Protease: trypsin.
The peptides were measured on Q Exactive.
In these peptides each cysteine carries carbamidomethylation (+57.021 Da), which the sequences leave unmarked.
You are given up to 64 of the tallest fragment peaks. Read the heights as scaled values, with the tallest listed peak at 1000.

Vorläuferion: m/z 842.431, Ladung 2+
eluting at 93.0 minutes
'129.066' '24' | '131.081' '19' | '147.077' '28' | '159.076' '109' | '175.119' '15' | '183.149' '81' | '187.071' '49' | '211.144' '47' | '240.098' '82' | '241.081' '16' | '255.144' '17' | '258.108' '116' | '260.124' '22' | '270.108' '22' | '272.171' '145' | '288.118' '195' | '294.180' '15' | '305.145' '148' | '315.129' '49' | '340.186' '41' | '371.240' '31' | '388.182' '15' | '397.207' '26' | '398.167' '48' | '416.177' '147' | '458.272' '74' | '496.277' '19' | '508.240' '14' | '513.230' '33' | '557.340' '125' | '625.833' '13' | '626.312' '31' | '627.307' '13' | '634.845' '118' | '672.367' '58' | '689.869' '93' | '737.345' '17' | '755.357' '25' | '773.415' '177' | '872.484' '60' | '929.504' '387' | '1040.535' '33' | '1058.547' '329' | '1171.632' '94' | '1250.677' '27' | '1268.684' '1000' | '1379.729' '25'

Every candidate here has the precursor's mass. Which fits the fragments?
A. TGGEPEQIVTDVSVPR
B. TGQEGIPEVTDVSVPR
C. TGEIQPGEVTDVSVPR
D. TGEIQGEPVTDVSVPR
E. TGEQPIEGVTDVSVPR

Answer: E
b and y ions with a match: 9 for A, 12 for B, 12 for C, 10 for D and 19 for E.

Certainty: secure
What each peak is:
| m/z | ion |
|---|---|
| 1268.684 | y12 |
| 929.504 | y9 |
| 1058.547 | y10 |
| 288.118 | b3 |
| 773.415 | y7 |
| 416.177 | b4 |
| 272.171 | y2 |
| 557.340 | y5 |
| 634.845 | y12++ |
| 258.108 | EQ internal |
| 159.076 | b2 |
| 1171.632 | y11 |
| 689.869 | y13-H2O++ |
| 240.098 | EQ-H2O internal |
| 183.149 | PI-CO internal |
| 458.272 | y4 |
| 872.484 | y8 |
| 672.367 | y6 |
| 187.071 | GE internal |
| 315.129 | GEQ internal |
| 398.167 | b4-H2O |
| 211.144 | PI internal |
| 340.186 | PIE internal |
| 1040.535 | y10-H2O |
| 513.230 | b5 |
| 371.240 | y3 |
| 626.312 | b6 |
| 1250.677 | y12-H2O |
| 397.207 | PIEG internal |
| 755.357 | b7 |
| 260.124 | a3 |
| 270.108 | b3-H2O |
| 496.277 | PIEGV internal |
| 131.081 | a2 |
| 255.144 | y2-NH3 |
| 737.345 | b7-H2O |
| 388.182 | a4 |
| 175.119 | y1 |